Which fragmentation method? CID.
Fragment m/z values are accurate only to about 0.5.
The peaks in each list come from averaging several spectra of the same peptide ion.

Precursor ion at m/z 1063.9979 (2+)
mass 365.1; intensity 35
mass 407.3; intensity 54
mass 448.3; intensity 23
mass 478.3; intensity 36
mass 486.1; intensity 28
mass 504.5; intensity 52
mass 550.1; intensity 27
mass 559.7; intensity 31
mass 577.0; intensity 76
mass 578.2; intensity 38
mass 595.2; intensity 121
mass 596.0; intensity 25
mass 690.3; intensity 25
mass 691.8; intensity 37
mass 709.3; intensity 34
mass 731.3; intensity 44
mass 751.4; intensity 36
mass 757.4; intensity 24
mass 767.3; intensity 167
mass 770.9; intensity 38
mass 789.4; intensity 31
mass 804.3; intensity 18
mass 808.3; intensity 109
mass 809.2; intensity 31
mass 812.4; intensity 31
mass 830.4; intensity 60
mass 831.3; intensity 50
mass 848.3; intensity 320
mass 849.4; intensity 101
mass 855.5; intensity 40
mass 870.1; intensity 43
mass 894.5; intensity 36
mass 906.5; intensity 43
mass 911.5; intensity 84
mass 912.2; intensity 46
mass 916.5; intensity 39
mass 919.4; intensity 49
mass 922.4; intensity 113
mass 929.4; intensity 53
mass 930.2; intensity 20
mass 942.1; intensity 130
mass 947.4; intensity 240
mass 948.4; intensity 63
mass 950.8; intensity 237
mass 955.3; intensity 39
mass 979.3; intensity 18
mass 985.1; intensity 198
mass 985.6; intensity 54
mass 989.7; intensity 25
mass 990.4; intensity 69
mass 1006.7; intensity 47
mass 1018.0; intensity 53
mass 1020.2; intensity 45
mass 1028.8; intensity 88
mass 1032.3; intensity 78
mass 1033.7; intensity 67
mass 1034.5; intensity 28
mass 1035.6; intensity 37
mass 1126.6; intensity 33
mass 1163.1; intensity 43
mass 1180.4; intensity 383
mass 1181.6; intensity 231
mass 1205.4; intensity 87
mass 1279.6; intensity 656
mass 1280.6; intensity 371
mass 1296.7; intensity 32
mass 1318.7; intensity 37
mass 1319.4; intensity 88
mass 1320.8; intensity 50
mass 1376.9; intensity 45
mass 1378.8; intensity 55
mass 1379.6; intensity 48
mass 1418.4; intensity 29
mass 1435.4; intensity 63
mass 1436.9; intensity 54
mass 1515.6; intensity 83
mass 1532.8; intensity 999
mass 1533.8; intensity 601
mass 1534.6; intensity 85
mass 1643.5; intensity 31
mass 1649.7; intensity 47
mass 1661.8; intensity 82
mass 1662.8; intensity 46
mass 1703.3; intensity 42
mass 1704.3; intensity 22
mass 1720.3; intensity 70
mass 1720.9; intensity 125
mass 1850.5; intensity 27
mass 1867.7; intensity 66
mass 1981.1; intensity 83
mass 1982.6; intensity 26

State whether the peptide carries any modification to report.
Yes; carbamidomethylation on C4 and carbamidomethylation on C14.

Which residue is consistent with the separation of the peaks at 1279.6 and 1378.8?
The gap comes to 99.2. The residue that fits is valine (V), residue mass 99.1.

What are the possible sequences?
1. SAFC[Carbamidomethyl]EPGVVEENGC[Carbamidomethyl]LAFLK, firm

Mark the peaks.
{"y3": 407.3, "b4-H2O": 448.3, "y4": 478.3, "b5": 595.2, "b7-H2O": 731.3, "y6": 751.4, "y14^2": 767.3, "y7": 808.3, "y7+i": 809.2, "b8-H2O": 830.4, "b8": 848.3, "b8+i": 849.4, "y16^2": 911.5, "a9": 919.4, "y8": 922.4, "b9-H2O": 929.4, "b9": 947.4, "b9+i": 948.4, "y17^2": 985.1, "y10": 1180.4, "y10+i": 1181.6, "b11": 1205.4, "y11": 1279.6, "y11+i": 1280.6, "b12": 1319.4, "y12": 1378.8, "y14-NH3": 1515.6, "y14": 1532.8, "y14+i": 1533.8, "b15": 1649.7, "y15": 1661.8, "y15+i": 1662.8, "b16": 1720.9, "b17": 1867.7, "b18": 1981.1}

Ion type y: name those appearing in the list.
y3, y4, y6, y7, y8, y10, y11, y12, y14, y15, y16 and y17.

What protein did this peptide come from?
Tyrosine--tRNA ligase, cytoplasmic (tys1, O14055), residues 246 to 264.